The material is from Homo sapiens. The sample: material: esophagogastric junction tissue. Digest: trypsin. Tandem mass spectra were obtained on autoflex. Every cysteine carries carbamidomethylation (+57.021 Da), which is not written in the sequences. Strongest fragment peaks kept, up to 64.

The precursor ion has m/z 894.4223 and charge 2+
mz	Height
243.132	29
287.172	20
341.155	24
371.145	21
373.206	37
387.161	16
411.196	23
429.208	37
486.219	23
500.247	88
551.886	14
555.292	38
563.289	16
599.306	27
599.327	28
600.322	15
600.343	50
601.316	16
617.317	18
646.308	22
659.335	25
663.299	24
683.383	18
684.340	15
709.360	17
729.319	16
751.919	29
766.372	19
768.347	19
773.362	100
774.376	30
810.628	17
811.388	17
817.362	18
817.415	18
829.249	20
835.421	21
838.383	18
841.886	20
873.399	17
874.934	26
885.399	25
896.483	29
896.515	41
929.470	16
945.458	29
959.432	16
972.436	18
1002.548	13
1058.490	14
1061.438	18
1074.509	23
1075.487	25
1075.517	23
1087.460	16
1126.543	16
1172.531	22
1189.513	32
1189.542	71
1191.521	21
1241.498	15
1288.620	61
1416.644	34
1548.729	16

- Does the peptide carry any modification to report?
  Modifications to report: none.

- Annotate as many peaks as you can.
  243.132 -> b2, 373.206 -> y3, 411.196 -> b3-18, 429.208 -> b3, 500.247 -> b4, 599.327 -> b5, 600.343 -> y5, 683.383 -> y6-18, 773.362 -> y13(2+), 945.458 -> y8, 972.436 -> b8, 1074.509 -> y9, 1075.517 -> y9 iso1, 1087.460 -> b9, 1189.542 -> y10, 1288.620 -> y11

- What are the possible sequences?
  LEWAVDEEDTARPEK [very high]

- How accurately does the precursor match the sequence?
  Since the calculated m/z is 894.4260, the error works out to -4.1 ppm.

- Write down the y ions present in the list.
  y3, y5, y8, y9, y10, y11 and y13.